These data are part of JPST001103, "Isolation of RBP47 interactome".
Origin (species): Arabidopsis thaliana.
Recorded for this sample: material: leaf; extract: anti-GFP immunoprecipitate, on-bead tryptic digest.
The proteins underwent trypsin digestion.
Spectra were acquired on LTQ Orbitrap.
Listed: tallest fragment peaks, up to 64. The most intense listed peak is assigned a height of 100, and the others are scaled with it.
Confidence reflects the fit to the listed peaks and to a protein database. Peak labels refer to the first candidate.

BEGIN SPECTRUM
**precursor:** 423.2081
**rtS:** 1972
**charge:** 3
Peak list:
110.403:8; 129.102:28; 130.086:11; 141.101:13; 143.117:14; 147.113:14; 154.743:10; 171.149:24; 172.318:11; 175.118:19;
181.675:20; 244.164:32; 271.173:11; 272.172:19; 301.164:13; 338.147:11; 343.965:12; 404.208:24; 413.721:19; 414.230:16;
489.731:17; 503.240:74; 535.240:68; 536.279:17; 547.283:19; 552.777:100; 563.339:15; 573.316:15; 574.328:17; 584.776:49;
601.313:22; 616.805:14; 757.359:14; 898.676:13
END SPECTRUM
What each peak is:
- 175.12: y1+
- 272.17: y2+
- 536.28: y4+
- 404.21: y6++
- 535.24: y8++
- 584.78: y9++
- 503.24: y8-CH4SO++
- 552.78: y9-CH4SO++
- 171.15: a2+
Peptide candidates:
#1 VVM[Oxidation]DRDTYPR (confidence 99%)
Mods: oxidation on M3
Formula: C53H86N16O18S
Error: -0.2 ppm
Share of listed intensity explained: 50%
Neutral mass: 1266.602 Da
Stretches of unproven order: M3-D4, R5-D6, T7-Y8